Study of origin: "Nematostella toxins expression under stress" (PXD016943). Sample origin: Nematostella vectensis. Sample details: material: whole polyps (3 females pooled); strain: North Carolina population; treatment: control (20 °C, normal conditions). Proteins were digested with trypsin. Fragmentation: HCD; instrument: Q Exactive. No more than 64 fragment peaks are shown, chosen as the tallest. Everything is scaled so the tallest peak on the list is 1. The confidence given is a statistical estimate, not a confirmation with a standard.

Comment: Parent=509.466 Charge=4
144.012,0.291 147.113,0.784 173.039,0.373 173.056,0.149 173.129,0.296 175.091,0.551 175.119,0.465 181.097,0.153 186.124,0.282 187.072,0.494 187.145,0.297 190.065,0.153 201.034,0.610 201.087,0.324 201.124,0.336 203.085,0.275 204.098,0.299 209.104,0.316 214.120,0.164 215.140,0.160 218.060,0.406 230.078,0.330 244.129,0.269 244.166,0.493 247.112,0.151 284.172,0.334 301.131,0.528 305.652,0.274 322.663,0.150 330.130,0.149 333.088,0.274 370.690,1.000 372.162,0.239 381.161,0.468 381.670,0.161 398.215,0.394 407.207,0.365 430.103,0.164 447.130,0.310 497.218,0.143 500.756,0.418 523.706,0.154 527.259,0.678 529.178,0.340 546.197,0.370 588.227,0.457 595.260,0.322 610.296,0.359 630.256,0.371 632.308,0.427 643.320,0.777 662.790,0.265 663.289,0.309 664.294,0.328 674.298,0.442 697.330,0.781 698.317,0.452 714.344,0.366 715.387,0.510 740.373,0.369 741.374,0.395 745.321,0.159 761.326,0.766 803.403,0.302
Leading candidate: C(cam)GDNVYHAEEVSM(ox)ENHK (0.99)
Molecular formula: C82H123N25O32S2
Matched intensity: 38%
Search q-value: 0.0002
Neutral mass: 2033.835 Da
Stretches of unproven order: C1-G2, Y6-H7, A8-E9
Explained peaks:
* 147.11 = y1
* 284.17 = y2
* 398.22 = y3
* 527.26 = y4
* 674.30 = y5
* 761.33 = y6
* 381.16 = y6^2
* 595.26 = y10^2
* 745.32 = y12^2
* 497.22 = y12^3
* 218.06 = b2
* 333.09 = b3
* 447.13 = b4
* 546.20 = b5
* 523.71 = b9^2
* 588.23 = b10^2
* 630.26 = b16^3
* 610.30 = y5-CH4SO
* 697.33 = y6-CH4SO
* 372.16 = y6-H2O^2
* 430.10 = b4-NH3
* 529.18 = b5-NH3
* 190.07 = a2
* 330.13 = int AEE